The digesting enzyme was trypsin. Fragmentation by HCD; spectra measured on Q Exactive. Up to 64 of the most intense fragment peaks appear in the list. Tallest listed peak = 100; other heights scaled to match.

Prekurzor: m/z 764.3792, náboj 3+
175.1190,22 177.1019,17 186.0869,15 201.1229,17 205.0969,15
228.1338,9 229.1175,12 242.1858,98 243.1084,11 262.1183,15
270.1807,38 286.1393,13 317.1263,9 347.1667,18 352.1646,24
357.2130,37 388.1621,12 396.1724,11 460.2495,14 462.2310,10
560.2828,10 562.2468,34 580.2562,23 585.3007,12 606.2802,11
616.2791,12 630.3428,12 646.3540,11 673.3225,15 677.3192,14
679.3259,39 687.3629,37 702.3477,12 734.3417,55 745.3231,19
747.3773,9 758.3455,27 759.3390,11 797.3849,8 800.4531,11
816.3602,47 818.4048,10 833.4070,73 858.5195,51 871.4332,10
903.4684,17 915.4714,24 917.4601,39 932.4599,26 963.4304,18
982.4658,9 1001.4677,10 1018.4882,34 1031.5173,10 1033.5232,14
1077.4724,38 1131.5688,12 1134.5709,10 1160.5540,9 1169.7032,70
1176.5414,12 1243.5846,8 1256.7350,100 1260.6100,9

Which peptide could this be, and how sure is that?
GFGASDAVGAVVELTTNNQLGDR (99%)

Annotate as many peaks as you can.
175.1190 (y1), 347.1667 (y3), 460.2495 (y4), 702.3477 (y6), 1018.4882 (y9), 1131.5688 (y10), 1260.6100 (y11), 205.0969 (b2), 262.1183 (b3), 932.4599 (b11), 1031.5173 (b12), 1160.5540 (b13), 1001.4677 (y9-NH3), 1243.5846 (y11-NH3), 177.1019 (a2)

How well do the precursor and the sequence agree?
theoretical_mz=764.3803; error=-1.4 ppm.

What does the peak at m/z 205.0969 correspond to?
m/z 205.0969 = b2; the first 2 residues (GF), charge 1+.

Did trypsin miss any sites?
None present.